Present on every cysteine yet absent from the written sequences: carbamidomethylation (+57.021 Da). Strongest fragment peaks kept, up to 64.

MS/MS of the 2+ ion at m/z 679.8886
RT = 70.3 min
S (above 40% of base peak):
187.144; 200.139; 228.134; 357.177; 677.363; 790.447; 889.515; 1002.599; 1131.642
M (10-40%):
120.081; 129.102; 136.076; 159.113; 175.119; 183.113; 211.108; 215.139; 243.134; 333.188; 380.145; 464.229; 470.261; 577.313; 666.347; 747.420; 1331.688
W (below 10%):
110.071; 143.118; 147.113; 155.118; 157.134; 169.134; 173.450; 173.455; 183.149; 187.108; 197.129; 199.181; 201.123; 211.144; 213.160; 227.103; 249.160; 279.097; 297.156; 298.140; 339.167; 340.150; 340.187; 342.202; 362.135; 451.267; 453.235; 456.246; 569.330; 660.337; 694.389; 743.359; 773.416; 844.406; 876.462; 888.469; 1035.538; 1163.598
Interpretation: NLEIVLPEIYR [secure]
Modifications: none
Chemical formula: C63H103N15O18
Calculated monoisotopic mass: 1357.7606 Da
Explained intensity: 65%
Cleavages seen: 7 of 10
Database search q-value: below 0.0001
From protein: diguanylate cyclase (SMUL_1950, A0AA86ALU5)
Location: 18-28
Protein's organism: Sulfurospirillum multivorans
Observed mass: 1357.763 Da
Order not fixed by the main ion series: N1-L2, P7-E8, I9-Y10
Marked peaks: 889.515 (y7) | 677.363 (y5) | 228.134 (b2) | 200.139 (a2) | 1002.599 (y8) | 1131.642 (y9) | 357.177 (b3) | 790.447 (y6) | 136.076 (Y immonium) | 470.261 (b4) | 175.119 (y1) | 243.134 (internal LE) | 211.108 (b2-NH3) | 569.330 (b5) | 183.149 (internal LP-CO) | 340.150 (b3-NH3) | 451.267 (y3) | 660.337 (y5-NH3) | 340.187 (internal LPE) | 211.144 (internal LP) | 773.416 (y6-NH3) | 342.202 (internal EIV) | 453.235 (b4-NH3) | 339.167 (b3-H2O) | 227.103 (internal PE) | 213.160 (internal IV)
Apparently also in the isolation window: TIYDTLPAQFGHYLSVGR (3+, m/z 680.02): 215.139 (b2) | 694.389 (y6) | 888.469 (y8) | 1035.538 (y9) | 1163.598 (y10) | 1331.688 (y12)

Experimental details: Species in the dataset: Sulfurospirillum multivorans and Sulfurospirillum cavolei NBRC 109482. Proteomics of Sulfurospirillum multivorans and Sulfurospirillum cavolei to study fermentative hydrogen production. Cells were grown on pyruvate alone (fermentation) or pyruvate with fumarate as electron acceptor (respiration), and their proteomes were compared to identify the hydrogenase and enzymes involved in fermentation. Conditions of this sample: material: cells; extract: crude extract, short SDS gel cleanup. Digestion: trypsin. How were the spectra acquired? On Orbitrap Fusion, using HCD.